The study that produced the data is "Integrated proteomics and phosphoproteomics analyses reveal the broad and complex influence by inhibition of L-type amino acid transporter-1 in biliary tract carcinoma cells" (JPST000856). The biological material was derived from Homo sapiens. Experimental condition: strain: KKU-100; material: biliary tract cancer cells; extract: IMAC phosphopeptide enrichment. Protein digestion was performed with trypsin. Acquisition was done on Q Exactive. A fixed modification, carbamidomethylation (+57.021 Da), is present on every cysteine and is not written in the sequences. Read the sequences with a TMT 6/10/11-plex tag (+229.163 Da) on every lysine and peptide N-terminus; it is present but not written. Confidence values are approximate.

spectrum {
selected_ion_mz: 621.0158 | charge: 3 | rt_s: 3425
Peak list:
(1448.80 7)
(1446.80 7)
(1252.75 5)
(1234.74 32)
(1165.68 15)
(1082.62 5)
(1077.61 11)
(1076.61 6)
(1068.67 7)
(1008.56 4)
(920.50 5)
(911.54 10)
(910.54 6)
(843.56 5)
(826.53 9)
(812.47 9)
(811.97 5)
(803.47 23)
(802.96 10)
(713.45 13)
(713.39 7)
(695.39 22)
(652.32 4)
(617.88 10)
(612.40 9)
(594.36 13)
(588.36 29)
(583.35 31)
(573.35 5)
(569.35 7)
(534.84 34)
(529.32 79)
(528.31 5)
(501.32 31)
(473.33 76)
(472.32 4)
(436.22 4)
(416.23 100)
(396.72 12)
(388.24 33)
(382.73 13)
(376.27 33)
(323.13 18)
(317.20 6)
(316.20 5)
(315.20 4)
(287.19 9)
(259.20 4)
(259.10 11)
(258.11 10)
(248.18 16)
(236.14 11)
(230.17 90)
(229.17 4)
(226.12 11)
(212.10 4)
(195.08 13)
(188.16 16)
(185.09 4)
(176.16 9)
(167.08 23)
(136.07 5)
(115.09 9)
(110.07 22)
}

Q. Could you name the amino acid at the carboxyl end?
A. Lysine, K.

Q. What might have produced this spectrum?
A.
#1 GEIPS[Phospho]PQLTRPK - 99%

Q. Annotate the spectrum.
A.
| m/z | ion |
|---|---|
| 376.27 | y(1) +K |
| 473.33 | y(2) +P |
| 843.56 | y(5) +LTR |
| 1068.67 | y(7) +PQ |
| 534.84 | y(7)(2+) |
| 287.19 | b(1) +G |
| 416.23 | b(2) +E |
| 529.32 | b(3) +I |
| 612.40 | y(3)-NH3 |
| 713.45 | y(4)-NH3 |
| 826.53 | y(5)-NH3 |
| 569.35 | y(8)-H3PO4(2+) |
| 1234.74 | y(9)-H3PO4 |
| 617.88 | y(9)-H3PO4(2+) |
| 695.39 | b(5)-H3PO4 |
| 920.50 | b(7)-H3PO4 |
| 259.20 | a(1) |
| 388.24 | a(2) |
| 501.32 | a(3) |
| 588.36 | precursor-H3PO4(3+) |
| 226.12 | internal PQ |
| 230.17 | intact tag |